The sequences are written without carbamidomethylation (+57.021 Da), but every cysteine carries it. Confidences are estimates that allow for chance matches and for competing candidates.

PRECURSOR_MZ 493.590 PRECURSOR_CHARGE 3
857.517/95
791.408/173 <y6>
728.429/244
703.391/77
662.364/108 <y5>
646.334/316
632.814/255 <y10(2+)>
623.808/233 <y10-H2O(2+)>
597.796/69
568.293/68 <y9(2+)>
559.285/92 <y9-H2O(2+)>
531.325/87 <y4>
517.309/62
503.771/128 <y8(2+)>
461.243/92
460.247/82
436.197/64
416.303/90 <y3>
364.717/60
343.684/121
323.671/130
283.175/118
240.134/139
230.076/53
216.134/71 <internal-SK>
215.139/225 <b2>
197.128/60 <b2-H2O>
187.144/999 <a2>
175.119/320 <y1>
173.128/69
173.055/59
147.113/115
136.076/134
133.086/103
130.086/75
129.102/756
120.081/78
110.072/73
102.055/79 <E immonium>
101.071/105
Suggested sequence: TLEESKEMDIKR
P(correct): 0.99
Mods: none; Elemental formula: C61H107N17O23S; Monoisotopic mass: 1477.7446 Da; Protein match: E3 ubiquitin-protein ligase HUWE1 (HUWE1, Q7Z6Z7); Precursor neutral mass: 1477.748 Da; Order not shown by the fragments: T1-L2, S5-K6, I10-K11

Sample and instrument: Sample species: Homo sapiens. The sample: strain: primary erythroid progenitor (CFU-E) cells; material: whole cell lysate; clinical group: healthy donor; treatment: unstimulated, growth factor deprived; method: label-free LC-MS/MS, Q Exactive. Cleaved with trypsin. The data were collected using HCD fragmentation.